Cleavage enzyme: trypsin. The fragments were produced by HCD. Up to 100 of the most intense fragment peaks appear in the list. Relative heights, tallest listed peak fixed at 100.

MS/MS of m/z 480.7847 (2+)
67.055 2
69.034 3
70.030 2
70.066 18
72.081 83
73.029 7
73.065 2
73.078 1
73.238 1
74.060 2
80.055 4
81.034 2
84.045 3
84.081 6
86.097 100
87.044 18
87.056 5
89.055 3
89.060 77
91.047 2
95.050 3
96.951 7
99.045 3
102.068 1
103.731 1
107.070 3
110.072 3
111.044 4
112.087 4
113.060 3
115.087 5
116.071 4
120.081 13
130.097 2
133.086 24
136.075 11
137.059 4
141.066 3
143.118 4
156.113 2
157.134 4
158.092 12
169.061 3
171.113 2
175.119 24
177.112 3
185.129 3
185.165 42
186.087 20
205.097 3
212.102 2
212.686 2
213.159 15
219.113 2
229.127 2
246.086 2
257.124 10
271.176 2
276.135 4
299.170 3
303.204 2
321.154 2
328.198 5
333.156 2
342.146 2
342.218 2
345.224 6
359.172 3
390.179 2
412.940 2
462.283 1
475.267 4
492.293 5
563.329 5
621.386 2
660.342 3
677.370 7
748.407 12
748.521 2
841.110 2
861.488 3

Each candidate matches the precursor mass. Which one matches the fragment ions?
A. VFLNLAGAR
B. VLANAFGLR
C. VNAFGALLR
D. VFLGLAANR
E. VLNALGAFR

The answer is B.

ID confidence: confident
Peak identities: 72.081 Imm-V, 86.097 Imm-L/I, 87.056 Imm-N, 112.087 Imm-R-NH3, 120.081 Imm-F, 143.118 internal-GL-CO, 157.134 internal-LA-CO, 158.092 y1-NH3, 171.113 internal-GL, 175.119 y1, 185.129 internal-LA, 185.165 a2, 186.087 internal-AN, 205.097 internal-FG, 213.159 b2, 219.113 internal-AF, 257.124 internal-ANA, 271.176 y2-NH3, 276.135 internal-AFG, 299.170 internal-LAN, 328.198 y3-NH3, 333.156 internal-NAF, 345.224 y3, 390.179 internal-NAFG, 475.267 y4-NH3, 492.293 y4, 563.329 y5, 660.342 y6-NH3, 677.370 y6, 748.407 y7, 861.488 y8